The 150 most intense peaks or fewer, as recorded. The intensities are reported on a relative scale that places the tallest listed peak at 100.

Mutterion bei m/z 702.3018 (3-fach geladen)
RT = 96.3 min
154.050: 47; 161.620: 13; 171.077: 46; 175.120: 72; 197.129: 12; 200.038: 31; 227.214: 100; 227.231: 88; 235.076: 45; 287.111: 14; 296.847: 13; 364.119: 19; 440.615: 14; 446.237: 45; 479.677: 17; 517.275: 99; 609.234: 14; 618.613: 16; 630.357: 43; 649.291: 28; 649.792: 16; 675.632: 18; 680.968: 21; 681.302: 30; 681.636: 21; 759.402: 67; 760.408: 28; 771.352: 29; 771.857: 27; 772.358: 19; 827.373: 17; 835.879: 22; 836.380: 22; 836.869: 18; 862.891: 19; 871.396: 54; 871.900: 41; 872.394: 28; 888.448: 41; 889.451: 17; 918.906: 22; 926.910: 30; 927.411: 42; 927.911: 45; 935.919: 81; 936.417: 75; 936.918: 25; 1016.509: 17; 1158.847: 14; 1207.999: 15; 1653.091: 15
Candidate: none found
Observed mass: 2103.884 Da

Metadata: Sample origin: Danio rerio. Peptides were generated by digestion with trypsin. The data were collected using HCD fragmentation.